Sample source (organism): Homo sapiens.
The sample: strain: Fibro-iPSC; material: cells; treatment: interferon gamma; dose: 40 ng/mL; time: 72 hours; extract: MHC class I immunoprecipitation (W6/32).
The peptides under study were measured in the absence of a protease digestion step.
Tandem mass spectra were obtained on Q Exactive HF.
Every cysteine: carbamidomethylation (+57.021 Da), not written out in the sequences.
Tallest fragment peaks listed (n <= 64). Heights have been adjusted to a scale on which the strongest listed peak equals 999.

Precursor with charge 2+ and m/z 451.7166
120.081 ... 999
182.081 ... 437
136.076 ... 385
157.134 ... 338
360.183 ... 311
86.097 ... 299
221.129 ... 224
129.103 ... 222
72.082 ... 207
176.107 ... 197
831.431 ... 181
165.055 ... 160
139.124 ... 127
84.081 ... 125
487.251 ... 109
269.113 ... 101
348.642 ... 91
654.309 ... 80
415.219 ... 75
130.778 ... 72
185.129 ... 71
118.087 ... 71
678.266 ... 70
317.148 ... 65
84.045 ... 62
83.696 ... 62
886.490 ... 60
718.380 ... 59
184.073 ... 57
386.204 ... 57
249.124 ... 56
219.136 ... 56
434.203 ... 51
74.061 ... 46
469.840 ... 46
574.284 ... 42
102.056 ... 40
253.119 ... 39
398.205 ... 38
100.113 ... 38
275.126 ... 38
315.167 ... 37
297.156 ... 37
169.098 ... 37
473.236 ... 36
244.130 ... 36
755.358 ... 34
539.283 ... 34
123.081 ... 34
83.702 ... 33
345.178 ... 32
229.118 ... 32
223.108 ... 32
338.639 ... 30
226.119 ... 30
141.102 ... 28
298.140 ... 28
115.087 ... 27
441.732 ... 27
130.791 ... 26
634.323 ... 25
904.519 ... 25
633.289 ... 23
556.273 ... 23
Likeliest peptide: FTDKAASY, secure, 99%
Modified residues: none; Calculated monoisotopic mass: 901.4181 Da; Intensity explained: 41%; Bond coverage: 5 of 7; From protein: Desmoglein-2 (DSG2, Q14126); Protein positions: 776-783; Species: Homo sapiens; Precursor neutral mass: 901.419 Da
Assigned peaks: {"74.061": "imm T", "84.081": "imm K-NH3", "120.081": "imm F", "136.076": "imm Y", "182.081": "y1", "221.129": "a2", "249.124": "b2", "269.113": "y2", "315.167": "internal DKA", "345.178": "internal TDK", "386.204": "internal DKAA", "539.283": "y5", "634.323": "b6", "654.309": "y6", "755.358": "y7"}